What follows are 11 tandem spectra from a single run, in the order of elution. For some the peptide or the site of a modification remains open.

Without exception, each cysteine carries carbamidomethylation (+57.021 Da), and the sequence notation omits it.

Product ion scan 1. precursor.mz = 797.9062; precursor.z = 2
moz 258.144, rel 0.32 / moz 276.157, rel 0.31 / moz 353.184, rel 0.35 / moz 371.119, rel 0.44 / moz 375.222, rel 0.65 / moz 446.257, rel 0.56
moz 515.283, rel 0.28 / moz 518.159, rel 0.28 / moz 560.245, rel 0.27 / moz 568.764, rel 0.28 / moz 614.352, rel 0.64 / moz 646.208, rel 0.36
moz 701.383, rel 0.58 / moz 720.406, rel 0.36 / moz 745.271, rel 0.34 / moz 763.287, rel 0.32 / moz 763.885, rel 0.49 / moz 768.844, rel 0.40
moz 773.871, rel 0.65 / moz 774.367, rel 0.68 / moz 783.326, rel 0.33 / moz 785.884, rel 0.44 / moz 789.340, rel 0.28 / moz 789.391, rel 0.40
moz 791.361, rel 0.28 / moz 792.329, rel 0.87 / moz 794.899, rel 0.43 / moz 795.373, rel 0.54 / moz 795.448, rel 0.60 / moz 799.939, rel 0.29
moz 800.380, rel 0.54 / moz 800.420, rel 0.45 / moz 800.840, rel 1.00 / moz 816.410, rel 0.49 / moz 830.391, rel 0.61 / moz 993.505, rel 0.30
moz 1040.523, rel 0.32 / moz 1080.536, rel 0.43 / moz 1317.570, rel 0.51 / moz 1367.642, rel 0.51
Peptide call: KVESASGDTNFQALK [fairly high, 90%]
Formula: C68H111N19O25
Fragment ions: 774.37 = b8, 1367.64 = y13, 1080.54 = y10, 789.39 = p-NH3^2, 720.41 = y6, 993.51 = y9, 568.76 = b11^2, 515.28 = b5

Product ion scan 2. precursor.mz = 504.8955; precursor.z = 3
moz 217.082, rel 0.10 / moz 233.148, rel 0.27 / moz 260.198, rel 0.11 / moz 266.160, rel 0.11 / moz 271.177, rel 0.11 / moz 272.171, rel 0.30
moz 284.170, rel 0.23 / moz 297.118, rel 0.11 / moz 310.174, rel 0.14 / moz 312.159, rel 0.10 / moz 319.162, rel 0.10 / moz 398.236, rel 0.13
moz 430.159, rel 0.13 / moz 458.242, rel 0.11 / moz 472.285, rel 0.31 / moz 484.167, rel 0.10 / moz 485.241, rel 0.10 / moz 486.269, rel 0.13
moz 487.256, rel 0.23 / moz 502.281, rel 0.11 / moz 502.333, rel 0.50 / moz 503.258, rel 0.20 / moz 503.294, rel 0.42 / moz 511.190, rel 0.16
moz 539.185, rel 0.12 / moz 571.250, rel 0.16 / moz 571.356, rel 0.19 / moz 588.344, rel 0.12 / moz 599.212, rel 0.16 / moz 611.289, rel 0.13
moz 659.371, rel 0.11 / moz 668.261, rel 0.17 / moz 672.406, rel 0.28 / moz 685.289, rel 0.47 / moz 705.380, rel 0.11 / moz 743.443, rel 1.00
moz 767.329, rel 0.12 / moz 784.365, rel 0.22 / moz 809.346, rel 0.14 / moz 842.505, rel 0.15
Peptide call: WDEAGGLVNDGDHK [fairly high, 90%]
Formula: C64H93N19O24
Fragment ions: 685.29 = y6, 284.17 = y2, 784.37 = y7, 668.26 = y6-NH3, 571.25 = y5, 767.33 = y7-NH3, 266.16 = y2-H2O

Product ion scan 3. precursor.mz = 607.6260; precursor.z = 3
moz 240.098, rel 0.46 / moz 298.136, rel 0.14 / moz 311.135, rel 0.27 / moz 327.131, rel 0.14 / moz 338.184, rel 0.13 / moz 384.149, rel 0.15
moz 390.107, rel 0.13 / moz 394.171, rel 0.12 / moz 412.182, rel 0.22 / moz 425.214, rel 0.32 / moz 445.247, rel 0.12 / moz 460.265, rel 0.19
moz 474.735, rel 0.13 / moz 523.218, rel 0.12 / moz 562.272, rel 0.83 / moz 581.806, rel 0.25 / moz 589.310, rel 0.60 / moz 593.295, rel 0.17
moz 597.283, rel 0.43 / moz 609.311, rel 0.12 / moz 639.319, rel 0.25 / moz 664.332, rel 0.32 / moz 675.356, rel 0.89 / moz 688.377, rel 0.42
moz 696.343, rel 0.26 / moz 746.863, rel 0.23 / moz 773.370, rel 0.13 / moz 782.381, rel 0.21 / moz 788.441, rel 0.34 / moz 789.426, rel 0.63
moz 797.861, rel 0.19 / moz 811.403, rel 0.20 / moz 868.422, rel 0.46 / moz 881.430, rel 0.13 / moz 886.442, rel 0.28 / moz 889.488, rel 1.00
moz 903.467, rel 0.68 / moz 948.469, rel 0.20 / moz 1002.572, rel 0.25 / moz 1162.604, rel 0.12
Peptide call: EQATNDCITILHSYR [high, 99%]
Formula: C76H121N23O27S
Fragment ions: 889.49 = y7, 675.36 = y5, 562.27 = y4, 240.10 = b2-H2O, 788.44 = y6, 425.21 = y3, 311.14 = b3-H2O, 696.34 = y11^2, 1002.57 = y8, 581.81 = y9^2, 639.32 = y10^2, 746.86 = y12^2, 412.18 = b4-H2O, 782.38 = y13^2, 773.37 = y13-H2O^2, 390.11 = internal NDC, 338.18 = y2, 1162.60 = y9, 445.25 = y7^2

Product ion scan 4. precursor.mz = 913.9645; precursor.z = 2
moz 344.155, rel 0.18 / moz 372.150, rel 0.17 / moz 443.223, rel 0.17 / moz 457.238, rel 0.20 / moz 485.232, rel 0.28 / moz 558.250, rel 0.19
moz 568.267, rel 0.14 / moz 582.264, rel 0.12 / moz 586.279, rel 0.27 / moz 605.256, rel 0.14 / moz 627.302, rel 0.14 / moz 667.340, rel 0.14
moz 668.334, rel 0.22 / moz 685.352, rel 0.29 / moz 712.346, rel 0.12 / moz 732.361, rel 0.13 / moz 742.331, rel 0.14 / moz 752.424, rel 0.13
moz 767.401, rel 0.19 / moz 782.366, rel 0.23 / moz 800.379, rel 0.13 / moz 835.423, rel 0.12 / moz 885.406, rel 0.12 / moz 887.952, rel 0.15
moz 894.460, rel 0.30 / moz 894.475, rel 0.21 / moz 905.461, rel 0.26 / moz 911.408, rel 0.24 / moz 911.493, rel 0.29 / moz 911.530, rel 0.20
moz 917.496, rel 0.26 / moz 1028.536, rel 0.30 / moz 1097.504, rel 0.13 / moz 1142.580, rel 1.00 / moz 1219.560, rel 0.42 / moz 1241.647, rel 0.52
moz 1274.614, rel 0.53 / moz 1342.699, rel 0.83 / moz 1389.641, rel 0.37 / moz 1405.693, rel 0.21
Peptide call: AGENITVNLPNSEEAIR [fairly high, 90%]
Formula: C76H127N23O29
Fragment ions: 1142.58 = y10, 1342.70 = y12, 1241.65 = y11, 1028.54 = y9, 685.35 = b7, 485.23 = b5, 586.28 = b6, 905.46 = p-NH3^2, 782.37 = b8-NH3, 668.33 = b7-NH3, 894.48 = b9-H2O, 457.24 = a5, 344.16 = a4, 372.15 = b4, 667.34 = b7-H2O, 568.27 = b6-H2O, 800.38 = y7-H2O

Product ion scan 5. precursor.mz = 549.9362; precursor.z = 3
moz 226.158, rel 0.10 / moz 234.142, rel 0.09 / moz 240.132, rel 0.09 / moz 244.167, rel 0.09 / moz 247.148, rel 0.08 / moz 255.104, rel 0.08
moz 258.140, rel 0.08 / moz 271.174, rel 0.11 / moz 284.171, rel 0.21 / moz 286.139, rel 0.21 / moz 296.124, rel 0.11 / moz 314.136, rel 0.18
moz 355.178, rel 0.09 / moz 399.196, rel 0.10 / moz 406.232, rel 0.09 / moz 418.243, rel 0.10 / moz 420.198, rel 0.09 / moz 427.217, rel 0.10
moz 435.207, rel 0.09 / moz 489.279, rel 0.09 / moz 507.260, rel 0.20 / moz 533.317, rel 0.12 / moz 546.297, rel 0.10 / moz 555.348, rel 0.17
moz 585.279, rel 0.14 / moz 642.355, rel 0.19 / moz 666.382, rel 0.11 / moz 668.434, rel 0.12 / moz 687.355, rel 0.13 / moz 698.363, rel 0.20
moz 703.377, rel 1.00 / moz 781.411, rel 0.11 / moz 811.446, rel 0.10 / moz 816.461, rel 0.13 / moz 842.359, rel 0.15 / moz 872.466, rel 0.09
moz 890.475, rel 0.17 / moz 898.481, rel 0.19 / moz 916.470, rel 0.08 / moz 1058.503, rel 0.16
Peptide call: VGGSAAFCSILWDHK [high, 99%]
Formula: C74H110N20O21S
Fragment ions: 284.17 = y2, 698.36 = y5, 898.48 = y7, 1058.50 = y8, 585.28 = y4, 811.45 = y6, 399.20 = y3, 406.23 = y6^2

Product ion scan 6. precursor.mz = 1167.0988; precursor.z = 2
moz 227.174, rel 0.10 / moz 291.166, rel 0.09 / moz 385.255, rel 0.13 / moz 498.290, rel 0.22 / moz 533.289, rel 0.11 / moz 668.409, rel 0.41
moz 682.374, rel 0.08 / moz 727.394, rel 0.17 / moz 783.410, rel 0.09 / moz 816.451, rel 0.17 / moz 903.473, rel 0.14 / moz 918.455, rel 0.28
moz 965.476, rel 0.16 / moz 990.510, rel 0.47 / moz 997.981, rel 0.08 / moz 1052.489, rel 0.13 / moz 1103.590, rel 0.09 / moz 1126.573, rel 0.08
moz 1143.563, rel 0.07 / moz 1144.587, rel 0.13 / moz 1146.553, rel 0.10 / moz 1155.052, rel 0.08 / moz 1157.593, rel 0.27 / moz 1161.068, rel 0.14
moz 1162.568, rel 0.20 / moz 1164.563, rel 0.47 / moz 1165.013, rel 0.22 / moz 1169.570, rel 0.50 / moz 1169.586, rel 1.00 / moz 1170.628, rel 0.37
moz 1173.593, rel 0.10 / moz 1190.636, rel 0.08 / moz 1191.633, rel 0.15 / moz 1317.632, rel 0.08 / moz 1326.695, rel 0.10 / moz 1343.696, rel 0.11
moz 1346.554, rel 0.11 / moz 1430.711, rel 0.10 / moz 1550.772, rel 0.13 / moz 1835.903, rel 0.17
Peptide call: LLVGDPSTCTVSISSPSVLEGSK [high, 99%]
Formula: C99H169N25O37S
Fragment ions: 990.51 = y10, 918.46 = y18^2, 498.29 = b5, 1835.90 = y18, 816.45 = y8, 903.47 = y9, 1550.77 = y15, 1343.70 = b13, 533.29 = y5, 1430.71 = b14, 227.17 = b2, 1173.59 = y12-NH3, 1103.59 = y11, 783.41 = b8, 291.17 = y3, 682.37 = b7, 1190.64 = y12, 1143.56 = b11

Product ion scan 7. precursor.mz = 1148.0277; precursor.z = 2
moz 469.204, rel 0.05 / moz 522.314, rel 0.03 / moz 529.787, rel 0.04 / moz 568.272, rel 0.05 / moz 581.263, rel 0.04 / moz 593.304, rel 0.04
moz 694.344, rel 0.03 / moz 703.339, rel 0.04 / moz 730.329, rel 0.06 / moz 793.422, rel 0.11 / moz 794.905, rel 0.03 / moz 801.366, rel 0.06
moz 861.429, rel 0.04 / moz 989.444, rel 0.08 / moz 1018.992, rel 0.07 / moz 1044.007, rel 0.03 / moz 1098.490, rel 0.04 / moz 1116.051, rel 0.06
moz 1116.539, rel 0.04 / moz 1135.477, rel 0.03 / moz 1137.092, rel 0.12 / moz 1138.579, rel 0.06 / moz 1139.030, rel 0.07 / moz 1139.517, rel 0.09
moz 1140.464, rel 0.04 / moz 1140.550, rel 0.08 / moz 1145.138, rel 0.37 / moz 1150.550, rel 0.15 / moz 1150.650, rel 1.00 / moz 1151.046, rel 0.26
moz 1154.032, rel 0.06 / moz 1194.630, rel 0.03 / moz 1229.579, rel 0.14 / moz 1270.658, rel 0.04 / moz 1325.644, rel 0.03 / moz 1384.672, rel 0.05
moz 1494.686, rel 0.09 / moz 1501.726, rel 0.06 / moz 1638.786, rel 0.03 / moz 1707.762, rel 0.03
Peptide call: EEPSSSIAPEAVQFFNSDANR [fairly high, 90%]
Formula: C98H147N27O37; Taxon: Arabidopsis thaliana
Fragment ions: 1139.52 = p-NH3^2, 1494.69 = y13, 1139.03 = p-H2O^2, 1018.99 = y19^2, 801.37 = b8, 730.33 = b7, 1098.49 = b11, 1325.64 = b13

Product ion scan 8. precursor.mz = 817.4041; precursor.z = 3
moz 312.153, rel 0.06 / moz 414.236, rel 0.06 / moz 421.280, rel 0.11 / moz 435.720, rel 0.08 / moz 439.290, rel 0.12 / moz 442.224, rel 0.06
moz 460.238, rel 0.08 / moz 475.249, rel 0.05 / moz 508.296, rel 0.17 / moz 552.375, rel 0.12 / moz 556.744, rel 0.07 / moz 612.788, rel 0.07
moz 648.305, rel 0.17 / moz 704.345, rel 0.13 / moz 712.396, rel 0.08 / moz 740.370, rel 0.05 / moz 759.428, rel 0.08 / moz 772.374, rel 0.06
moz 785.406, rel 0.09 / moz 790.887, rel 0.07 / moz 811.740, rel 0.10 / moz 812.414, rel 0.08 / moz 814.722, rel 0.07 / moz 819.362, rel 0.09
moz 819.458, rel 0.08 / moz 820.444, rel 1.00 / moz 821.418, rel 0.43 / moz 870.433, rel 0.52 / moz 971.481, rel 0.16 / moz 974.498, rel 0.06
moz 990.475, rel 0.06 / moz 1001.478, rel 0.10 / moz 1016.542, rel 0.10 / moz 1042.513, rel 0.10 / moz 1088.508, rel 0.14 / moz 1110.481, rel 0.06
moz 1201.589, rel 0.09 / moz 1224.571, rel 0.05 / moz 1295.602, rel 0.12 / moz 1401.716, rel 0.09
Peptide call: HSADLWGSADALAIATPPASDDLR [low, 60%]
Fragment ions: 870.43 = y8, 648.31 = b13^2, 971.48 = y9, 1295.60 = b13, 1042.51 = y10, 435.72 = y8^2, 612.79 = b12^2, 790.89 = b16^2, 740.37 = b15^2, 1224.57 = b12

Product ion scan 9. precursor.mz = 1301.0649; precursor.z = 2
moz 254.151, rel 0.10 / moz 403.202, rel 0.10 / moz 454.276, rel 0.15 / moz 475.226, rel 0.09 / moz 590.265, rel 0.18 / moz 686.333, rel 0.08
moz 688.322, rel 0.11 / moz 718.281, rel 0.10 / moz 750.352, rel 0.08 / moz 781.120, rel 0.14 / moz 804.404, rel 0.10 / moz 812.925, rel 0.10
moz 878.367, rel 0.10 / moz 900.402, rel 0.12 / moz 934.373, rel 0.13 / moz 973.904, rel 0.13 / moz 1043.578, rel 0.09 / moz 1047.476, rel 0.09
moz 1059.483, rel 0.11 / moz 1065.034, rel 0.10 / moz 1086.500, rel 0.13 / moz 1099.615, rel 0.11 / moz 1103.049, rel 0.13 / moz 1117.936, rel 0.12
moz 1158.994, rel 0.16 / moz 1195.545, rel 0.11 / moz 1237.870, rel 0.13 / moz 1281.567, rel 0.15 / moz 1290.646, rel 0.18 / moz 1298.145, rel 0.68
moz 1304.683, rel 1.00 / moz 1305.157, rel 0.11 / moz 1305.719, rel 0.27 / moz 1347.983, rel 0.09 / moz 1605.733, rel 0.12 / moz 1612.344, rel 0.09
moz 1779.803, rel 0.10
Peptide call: FVEDGSLDDNVESFLSQEDGDQR [low, 60%]
Fragment ions: 1281.57 = y11, 934.37 = y8, 1605.73 = y14-H2O, 1047.48 = y9, 475.23 = y4

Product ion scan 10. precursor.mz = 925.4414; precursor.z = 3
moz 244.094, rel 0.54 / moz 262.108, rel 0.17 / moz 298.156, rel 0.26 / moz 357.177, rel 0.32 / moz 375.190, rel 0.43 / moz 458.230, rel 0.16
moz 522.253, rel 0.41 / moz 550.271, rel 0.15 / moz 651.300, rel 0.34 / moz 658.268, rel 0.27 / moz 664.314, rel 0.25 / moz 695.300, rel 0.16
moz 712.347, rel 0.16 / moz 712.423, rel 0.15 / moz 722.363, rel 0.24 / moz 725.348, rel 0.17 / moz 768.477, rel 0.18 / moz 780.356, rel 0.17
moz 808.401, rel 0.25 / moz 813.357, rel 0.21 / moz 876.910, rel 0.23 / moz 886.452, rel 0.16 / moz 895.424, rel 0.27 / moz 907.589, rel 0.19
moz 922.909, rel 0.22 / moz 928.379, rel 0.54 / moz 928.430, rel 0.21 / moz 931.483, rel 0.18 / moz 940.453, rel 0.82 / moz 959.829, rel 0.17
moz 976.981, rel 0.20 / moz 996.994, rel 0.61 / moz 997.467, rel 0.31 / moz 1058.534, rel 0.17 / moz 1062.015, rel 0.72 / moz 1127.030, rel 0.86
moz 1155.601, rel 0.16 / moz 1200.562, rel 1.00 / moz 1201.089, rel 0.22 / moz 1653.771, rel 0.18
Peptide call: SSSLFEMLQVYMAEAIDHFGELEK [fairly high, 90%]
Formula: C124H188N28O40S2
Fragment ions: 1200.56 = y20^2, 1127.03 = y19^2, 940.45 = y16^2, 996.99 = y17^2, 244.09 = b3-H2O, 375.19 = b4, 522.25 = b5, 651.30 = b6, 357.18 = b4-H2O, 895.42 = b8, 722.36 = y6, 262.11 = b3

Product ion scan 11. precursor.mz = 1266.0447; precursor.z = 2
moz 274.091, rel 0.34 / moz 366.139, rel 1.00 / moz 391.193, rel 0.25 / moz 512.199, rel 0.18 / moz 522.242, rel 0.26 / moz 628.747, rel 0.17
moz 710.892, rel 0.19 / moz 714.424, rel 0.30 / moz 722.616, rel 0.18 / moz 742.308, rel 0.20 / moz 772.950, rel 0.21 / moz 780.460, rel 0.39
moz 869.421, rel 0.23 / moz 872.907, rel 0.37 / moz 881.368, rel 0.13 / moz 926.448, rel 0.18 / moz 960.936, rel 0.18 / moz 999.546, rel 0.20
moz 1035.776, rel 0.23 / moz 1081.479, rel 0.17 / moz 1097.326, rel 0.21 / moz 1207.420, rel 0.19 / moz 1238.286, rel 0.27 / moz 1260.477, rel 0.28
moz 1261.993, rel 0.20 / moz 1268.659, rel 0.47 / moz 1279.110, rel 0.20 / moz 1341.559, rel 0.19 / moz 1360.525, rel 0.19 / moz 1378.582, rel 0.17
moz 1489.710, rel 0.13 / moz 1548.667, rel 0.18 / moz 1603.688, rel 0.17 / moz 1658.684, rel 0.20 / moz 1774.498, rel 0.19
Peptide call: [+42.0106]-MENLTEIESTMESLTEMESER [fairly high, 90%]
Formula: C101H167N25O44S3
Fragment ions: 391.19 = y3, 1658.68 = y14, 742.31 = b6-H2O, 1341.56 = y11, 1081.48 = y9, 881.37 = y7

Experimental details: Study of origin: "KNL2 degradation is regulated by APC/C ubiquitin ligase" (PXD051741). The material is from Arabidopsis thaliana. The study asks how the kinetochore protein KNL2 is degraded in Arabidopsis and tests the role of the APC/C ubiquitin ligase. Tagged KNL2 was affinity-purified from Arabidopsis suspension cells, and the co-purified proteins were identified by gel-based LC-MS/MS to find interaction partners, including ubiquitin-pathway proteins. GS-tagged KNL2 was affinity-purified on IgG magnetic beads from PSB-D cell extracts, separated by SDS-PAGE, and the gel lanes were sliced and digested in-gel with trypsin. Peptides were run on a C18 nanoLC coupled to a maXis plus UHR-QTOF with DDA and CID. The sample: extract: IgG bead affinity purification, in-gel tryptic digest. Cleaved with trypsin. MS instrument: maXis.